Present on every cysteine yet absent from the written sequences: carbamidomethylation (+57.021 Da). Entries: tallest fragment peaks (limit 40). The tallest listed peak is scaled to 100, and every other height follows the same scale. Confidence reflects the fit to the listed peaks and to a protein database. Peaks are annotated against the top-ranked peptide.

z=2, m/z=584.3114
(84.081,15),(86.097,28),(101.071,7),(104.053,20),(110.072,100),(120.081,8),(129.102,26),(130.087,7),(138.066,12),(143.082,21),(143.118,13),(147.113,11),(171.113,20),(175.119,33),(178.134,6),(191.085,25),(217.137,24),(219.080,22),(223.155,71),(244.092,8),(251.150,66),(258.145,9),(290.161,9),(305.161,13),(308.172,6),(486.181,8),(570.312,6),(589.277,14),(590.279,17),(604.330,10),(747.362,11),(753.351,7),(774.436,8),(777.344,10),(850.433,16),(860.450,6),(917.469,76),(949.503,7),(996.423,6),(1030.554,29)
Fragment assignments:
  175.119 y(1)
  747.362 y(6)
  860.450 y(7)
  917.469 y(8)
  1030.554 y(9)
  251.150 b(2)
  308.172 b(3)
  290.161 b(3)-H2O
  223.155 a(2)
  143.118 internal LG-CO
  171.113 internal LG
  258.145 internal GLS
  86.097 imm L/I
  101.071 imm Q
  110.072 imm H
Candidate sequences: {"HLGLSEEQVR": "very strong"}
Monoisotopic mass: 1166.6044 Da | From protein: STAS/SEC14 domain-containing protein (MXAN_6361, Q1CYN8) | Protein positions: 163-172 | Organism: Myxococcus xanthus | Order not fixed by the main ion series: S5-V9

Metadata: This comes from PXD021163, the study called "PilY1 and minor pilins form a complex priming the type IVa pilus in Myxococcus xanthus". The sample originates from Myxococcus xanthus DK 1622. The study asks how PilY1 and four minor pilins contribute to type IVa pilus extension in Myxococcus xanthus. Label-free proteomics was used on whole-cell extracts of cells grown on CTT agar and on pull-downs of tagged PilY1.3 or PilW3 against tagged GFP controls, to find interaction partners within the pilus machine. The sample: strain: DK1622 derivative. Proteolytic enzyme: trypsin. Which instrument? Q Exactive.